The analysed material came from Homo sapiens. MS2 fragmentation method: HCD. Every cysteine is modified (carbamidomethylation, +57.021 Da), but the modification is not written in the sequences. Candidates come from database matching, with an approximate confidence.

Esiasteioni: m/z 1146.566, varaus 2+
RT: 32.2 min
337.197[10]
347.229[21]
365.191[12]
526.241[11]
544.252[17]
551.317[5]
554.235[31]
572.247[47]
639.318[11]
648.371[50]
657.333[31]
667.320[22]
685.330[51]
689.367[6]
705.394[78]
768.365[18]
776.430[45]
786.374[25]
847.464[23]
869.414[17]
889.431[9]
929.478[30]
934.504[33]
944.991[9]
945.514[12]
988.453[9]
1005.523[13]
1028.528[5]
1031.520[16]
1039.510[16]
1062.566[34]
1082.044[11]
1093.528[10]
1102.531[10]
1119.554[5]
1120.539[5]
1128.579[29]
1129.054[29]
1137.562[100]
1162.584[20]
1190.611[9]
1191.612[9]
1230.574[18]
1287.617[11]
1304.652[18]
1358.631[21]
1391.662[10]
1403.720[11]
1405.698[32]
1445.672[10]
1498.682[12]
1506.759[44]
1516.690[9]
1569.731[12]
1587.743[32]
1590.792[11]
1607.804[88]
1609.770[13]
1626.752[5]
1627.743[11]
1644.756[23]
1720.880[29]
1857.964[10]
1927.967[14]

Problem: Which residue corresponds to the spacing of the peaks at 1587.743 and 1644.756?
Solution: Gap: 57.013 | Match: glycine (G) | Residue mass: 57.021

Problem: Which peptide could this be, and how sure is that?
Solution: {"ETGFHLTTTNQGASAAGPGFSLK": 0.99}

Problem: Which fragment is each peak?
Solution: 347.229: y(3), 544.252: a(5), 551.317: y(5), 554.235: b(5)-18, 572.247: b(5), 648.371: y(6), 657.333: a(6), 667.320: b(6)-18, 685.330: b(6), 705.394: y(7), 768.365: b(7)-18, 776.430: y(8), 786.374: b(7), 847.464: y(9), 869.414: b(8)-18, 929.478: y(19)(2+), 934.504: y(10), 1005.523: y(11), 1031.520: y(21)(2+), 1062.566: y(12), 1082.044: y(22)(2+), 1102.531: b(10), 1137.562: precursor-18(2+), 1190.611: y(13), 1191.612: y(13) 13C, 1230.574: b(11), 1287.617: b(12), 1304.652: y(14), 1358.631: b(13), 1405.698: y(15), 1445.672: b(14), 1498.682: b(15)-18, 1506.759: y(16), 1516.690: b(15), 1569.731: b(16)-18, 1587.743: b(16), 1590.792: y(17)-17, 1607.804: y(17), 1626.752: b(17)-18, 1627.743: b(17)-17, 1644.756: b(17), 1720.880: y(18), 1857.964: y(19)

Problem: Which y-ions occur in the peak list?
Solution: y3, y5, y6, y7, y8, y9, y10, y11, y12, y13, y14, y15, y16, y17, y18, y19, y21 and y22.

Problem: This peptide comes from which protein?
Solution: Cyclin-dependent kinase 11A (CDK11A, Q9UQ88), residues 760 to 782; number of other genes with the same peptide: 1.

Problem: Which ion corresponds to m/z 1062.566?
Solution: Ion y(12) is the peak at m/z 1062.566: the last 12 residues (GASAAGPGFSLK), charge 1+.